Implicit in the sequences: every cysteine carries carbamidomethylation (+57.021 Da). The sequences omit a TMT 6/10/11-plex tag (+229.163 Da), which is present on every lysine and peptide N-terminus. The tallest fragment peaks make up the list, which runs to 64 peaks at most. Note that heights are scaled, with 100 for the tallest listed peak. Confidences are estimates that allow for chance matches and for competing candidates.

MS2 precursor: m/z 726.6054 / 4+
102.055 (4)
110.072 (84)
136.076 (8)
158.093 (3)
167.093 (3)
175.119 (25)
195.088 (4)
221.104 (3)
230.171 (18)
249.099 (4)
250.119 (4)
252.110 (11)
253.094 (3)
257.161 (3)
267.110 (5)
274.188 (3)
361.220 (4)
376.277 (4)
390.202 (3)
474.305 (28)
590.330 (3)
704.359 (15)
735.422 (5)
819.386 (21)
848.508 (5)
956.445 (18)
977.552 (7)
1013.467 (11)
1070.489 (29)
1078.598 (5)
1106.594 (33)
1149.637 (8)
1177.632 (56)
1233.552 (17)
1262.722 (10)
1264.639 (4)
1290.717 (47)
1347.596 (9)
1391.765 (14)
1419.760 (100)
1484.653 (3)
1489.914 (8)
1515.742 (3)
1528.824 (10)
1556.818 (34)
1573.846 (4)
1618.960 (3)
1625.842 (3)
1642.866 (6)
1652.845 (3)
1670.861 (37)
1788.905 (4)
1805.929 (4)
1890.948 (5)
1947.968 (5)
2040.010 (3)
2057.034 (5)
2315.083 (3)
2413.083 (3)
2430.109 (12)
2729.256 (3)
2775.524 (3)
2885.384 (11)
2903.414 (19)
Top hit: CTKEEAIEHNYGGHDDDLSVR (confidence 99%)
Modified residues: only the fixed ones
Elemental formula: C116[13C]8H193N33[15N]2O43S
Calculated mass: 2902.3921 Da
Error: +0.1 ppm
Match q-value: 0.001
Source protein: Ubiquitin carboxyl-terminal hydrolase 7 (USP7, Q93009)
Location: 488-508
Species: Homo sapiens
Residues whose order the peaks leave open: T2-K3
Fragment assignments: 102.055 (imm. E), 110.072 (imm. H), 136.076 (imm. Y), 158.093 (y1-17), 167.093 (int(GH-28)), 175.119 (y1), 195.088 (int(GH)), 230.171 (cleaved tag), 249.099 (int(EH-18)), 252.110 (int(HN)), 253.094 (int(HD)), 257.161 (y2-17), 267.110 (int(EH)), 274.188 (y2), 361.220 (y3), 390.202 (b1), 474.305 (y4), 704.359 (y6), 819.386 (y7), 848.508 (b3), 956.445 (y8), 977.552 (b4), 1013.467 (y9), 1070.489 (y10), 1078.598 (a5), 1106.594 (b5), 1149.637 (a6), 1177.632 (b6), 1233.552 (y11), 1262.722 (a7), 1290.717 (b7), 1347.596 (y12), 1391.765 (a8), 1419.760 (b8), 1484.653 (y13), 1528.824 (a9), 1556.818 (b9), 1642.866 (a10), 1652.845 (b10-18), 1670.861 (b10), 1890.948 (b12), 1947.968 (b13), 2315.083 (b16), 2413.083 (b17-17), 2430.109 (b17), 2903.414 (p)

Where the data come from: Sample organism: Homo sapiens. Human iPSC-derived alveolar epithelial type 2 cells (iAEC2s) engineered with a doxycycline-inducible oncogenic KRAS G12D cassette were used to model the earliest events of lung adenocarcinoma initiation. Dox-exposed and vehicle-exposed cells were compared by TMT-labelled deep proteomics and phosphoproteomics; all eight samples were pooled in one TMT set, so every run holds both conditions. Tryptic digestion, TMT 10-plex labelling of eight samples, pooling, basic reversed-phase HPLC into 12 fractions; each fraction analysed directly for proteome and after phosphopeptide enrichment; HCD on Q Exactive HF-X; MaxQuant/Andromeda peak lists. Experimental condition: strain: iPSC line with NKX2-1 GFP and SFTPC tdTomato reporters; material: iPSC-derived alveolar epithelial type 2 cells; genotype: doxycycline-inducible KRAS G12D in AAVS1; extract: whole proteome; tmt mix: doxycycline vs vehicle. Enzyme used for proteolysis: trypsin. The instrument in this experiment was Q Exactive HF-X. The peak lists were processed by MaxQuant, which moves fragments of known charge to their 1+ m/z.